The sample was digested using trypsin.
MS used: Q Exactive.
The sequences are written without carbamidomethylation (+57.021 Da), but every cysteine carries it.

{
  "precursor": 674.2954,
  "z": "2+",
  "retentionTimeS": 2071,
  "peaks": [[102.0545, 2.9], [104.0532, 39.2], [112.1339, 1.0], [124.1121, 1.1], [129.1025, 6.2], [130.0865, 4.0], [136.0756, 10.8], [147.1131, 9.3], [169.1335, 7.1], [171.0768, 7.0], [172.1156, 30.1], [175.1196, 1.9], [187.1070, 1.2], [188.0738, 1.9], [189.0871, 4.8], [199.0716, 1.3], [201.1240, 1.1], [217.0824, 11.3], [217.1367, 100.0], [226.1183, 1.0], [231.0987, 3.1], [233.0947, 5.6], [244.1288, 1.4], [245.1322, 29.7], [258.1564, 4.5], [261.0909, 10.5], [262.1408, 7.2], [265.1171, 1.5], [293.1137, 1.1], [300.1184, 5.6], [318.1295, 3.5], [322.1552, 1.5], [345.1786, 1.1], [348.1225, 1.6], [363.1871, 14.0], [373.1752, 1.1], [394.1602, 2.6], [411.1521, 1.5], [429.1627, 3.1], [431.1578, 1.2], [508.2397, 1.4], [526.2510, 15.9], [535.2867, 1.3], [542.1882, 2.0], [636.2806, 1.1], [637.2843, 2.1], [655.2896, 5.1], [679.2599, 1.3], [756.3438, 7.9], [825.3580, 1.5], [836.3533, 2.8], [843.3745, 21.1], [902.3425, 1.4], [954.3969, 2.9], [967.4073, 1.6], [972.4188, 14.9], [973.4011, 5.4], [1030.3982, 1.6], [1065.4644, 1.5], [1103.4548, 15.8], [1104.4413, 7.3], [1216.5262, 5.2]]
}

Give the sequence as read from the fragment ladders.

Converting the precursor at m/z 674.2954 (2+) to neutral mass gives 1346.576 Da.

y ions: C-terminus first, starting mass water plus a proton (19.018):
y1 147.1131: +128.0953 = K
y2 262.1408: +115.0277 = D
y3 363.1871: +101.0463 = T
y4 526.2510: +163.0639 = Y
y5 655.2896: +129.0386 = E
y6 756.3438: +101.0542 = T
y7 843.3745: +87.0307 = S
y8 972.4188: +129.0443 = E
y9 1103.4548: +131.0360 = M
Gap from the last y ion to MH+: 244.13 = a mass that would fit F + P, or L/I + M

Partial sequence: [244.13]MESTEYTDK.

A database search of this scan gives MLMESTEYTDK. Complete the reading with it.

ML weighs 244.125, for the gap of 244.13.
The peptide's calculated mass is 1346.573 Da.

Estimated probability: 0.99
Peak identities:
mz,ion
102.0545,imm(E)
104.0532,imm(M)
129.1025,y1-H2O
130.0865,y1-NH3
136.0756,imm(Y)
147.1131,y1
171.0768,int(ST-H2O)
189.0871,int(ST)
199.0716,int(ES-H2O)
217.0824,int(ES)
217.1367,a2
231.0987,int(TE)
233.0947,int(ME-CO)
244.1288,y2-H2O
245.1322,b2
261.0909,int(ME)
262.1408,y2
265.1171,int(YT)
293.1137,int(EY)
300.1184,int(EST-H2O)
318.1295,int(EST)
345.1786,y3-H2O
348.1225,int(MES)
363.1871,y3
394.1602,int(TEY)
508.2397,y4-H2O
526.2510,y4
637.2843,y5-H2O
655.2896,y5
756.3438,y6
825.3580,y7-H2O
843.3745,y7
954.3969,y8-H2O
972.4188,y8
1103.4548,y9